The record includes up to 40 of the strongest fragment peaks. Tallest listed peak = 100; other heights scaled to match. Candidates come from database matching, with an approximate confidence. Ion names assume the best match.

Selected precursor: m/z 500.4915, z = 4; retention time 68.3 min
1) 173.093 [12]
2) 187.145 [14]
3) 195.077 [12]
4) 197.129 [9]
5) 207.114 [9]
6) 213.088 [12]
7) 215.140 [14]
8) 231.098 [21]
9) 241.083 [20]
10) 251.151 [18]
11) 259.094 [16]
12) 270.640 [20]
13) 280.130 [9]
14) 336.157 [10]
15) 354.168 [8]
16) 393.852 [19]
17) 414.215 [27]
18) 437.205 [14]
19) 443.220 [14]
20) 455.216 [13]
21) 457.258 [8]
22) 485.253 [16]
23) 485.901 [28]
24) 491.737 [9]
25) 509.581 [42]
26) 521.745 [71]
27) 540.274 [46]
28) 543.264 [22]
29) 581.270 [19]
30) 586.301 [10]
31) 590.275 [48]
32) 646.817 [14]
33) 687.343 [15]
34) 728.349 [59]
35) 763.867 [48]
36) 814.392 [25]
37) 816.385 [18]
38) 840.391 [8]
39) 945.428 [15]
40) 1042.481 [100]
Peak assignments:
173.093 → TA internal
187.145 → LT-CO internal
197.129 → LT-H2O internal
215.140 → LT internal
231.098 → a2
241.083 → b2-H2O
251.151 → LH internal
259.094 → b2
270.640 → y4++
336.157 → TAY internal
354.168 → b3-H2O
393.852 → y9+++
414.215 → YLH internal
443.220 → y3
455.216 → b4-H2O
485.253 → AYLH internal
485.901 → y11+++
509.581 → y12+++
521.745 → y8++
540.274 → y4
543.264 → y13+++
581.270 → y9-H2O++
590.275 → y9++
646.817 → y10++
687.343 → y5
728.349 → y11++
763.867 → y12++
814.392 → y13++
816.385 → y6
945.428 → y7
1042.481 → y8
Top candidate: EELTAYLHPEEFPHMR, probability 99%
Theoretical neutral mass: 1997.9305 Da | Matched intensity: 90% | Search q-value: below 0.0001 | Observed mass: 1997.937 Da | Order not fixed by the main ion series: H14-R16

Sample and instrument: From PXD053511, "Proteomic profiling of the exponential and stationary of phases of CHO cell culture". Sample species: Cricetulus griseus. Sample details: strain: CHO-K1GS (non-antibody producing); material: cell pellet; medium: CD FortiCHO with 4 mM L-glutamine; treatment: cycloheximide before harvest; dose: 100 µg/ml for 5 min; time: 96 h (exponential phase). Protein cleavage by trypsin. Instrument: Orbitrap Eclipse, HCD.